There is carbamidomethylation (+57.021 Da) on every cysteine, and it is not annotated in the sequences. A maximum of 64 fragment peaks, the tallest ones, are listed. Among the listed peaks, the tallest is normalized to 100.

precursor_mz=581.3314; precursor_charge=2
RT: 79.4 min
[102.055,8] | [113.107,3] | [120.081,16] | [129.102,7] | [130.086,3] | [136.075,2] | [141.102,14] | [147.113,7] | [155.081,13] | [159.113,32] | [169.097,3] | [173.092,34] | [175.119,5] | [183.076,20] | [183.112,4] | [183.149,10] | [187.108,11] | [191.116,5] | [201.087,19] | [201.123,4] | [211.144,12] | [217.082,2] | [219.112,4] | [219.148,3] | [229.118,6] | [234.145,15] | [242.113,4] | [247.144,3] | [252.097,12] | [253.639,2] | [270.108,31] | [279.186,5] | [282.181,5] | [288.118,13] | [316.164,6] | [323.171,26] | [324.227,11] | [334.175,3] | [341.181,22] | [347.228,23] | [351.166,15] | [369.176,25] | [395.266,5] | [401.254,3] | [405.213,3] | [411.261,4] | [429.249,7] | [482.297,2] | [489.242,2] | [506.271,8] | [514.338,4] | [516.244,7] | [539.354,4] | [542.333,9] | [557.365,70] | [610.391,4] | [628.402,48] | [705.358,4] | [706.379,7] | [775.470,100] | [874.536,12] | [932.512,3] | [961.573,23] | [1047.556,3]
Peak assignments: [(102.055, "a1+"), (120.081, "F immonium"), (129.102, "y1-H2O+"), (130.086, "y1-NH3+"), (141.102, "internal-AP-CO"), (147.113, "y1+"), (159.113, "internal-SV-CO"), (169.097, "internal-AP"), (173.092, "a2+"), (183.076, "b2-H2O+"), (183.112, "internal-LS-H2O"), (183.149, "internal-PI-CO"), (187.108, "internal-SV"), (191.116, "internal-FA-CO"), (201.087, "b2+"), (201.123, "internal-LS"), (211.144, "internal-PI"), (219.112, "internal-FA"), (219.148, "internal-VF-CO"), (234.145, "y2+"), (247.144, "internal-VF"), (270.108, "b3-H2O+"), (279.186, "y5++"), (282.181, "internal-API"), (288.118, "b3+"), (316.164, "internal-FAP"), (324.227, "internal-PIL"), (334.175, "internal-SVF"), (347.228, "y3+"), (369.176, "b4-H2O+"), (395.266, "internal-APIL"), (405.213, "internal-ASVF"), (411.261, "internal-PILS"), (429.249, "internal-FAPI"), (516.244, "b5-H2O+"), (539.354, "y5-H2O+"), (557.365, "y5+"), (610.391, "y6-H2O+"), (628.402, "y6+"), (775.470, "y7+"), (874.536, "y8+"), (961.573, "y9+")]
Putative IDs:
* EASVFAPILSK [high]
PTMs: none
Molecular formula: C54H88N12O16
Calculated mass: 1160.6441 Da
Matched intensity: 80%
Backbone bonds with an ion: 8 of 10
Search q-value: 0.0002
Observed mass: 1160.648 Da

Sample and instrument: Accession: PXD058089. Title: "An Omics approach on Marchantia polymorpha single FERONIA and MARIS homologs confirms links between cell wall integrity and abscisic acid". Sample source (organism): Marchantia polymorpha. Sample details: run type: fraction series; material: thallus with rhizoids; pooled conditions: Tak-1, Tak-2, Mpfer-1, Mpmri-1; extract: strong cation exchange fractionation; fraction: SCX fraction 6. Cleavage enzyme: trypsin. Recorded with HCD fragmentation (instrument: Q Exactive Plus).